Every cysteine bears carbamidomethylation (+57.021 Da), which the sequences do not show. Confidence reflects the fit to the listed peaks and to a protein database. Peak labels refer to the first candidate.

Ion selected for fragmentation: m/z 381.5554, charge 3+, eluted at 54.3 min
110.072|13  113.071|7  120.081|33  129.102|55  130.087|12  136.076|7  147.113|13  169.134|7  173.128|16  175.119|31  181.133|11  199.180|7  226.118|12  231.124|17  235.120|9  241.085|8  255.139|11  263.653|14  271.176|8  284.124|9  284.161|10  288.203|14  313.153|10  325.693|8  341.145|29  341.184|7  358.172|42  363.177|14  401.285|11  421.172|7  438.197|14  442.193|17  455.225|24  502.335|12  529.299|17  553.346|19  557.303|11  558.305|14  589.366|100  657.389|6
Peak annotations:
- y1+, 175.12
- y2+, 288.20
- y3+, 401.29
- y4+, 502.34
- y5+, 589.37
- b3+, 358.17
- b4+, 455.23
- y2-NH3+, 271.18
- b2-H2O+, 226.12
- b3-NH3+, 341.15
- b4-NH3+, 438.20
- b7-NH3++, 363.18
- internal-PVS, 284.16
Possible sequences:
1. KDNPVSTLIR	0.99
PTMs: none
Elemental formula: C49H87N15O16
Theoretical neutral mass: 1141.6455 Da
Share of listed intensity explained: 47%
Precursor neutral mass: 1141.644 Da
Order not fixed by the main ion series: K1-N3

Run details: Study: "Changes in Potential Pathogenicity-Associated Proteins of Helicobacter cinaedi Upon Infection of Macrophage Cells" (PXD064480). The analysed material came from Helicobacter cinaedi CCUG 18818 = ATCC BAA-847. Sample conditions: strain: ATCC BAA-847. Digestion: trypsin. Acquired on Q Exactive HF.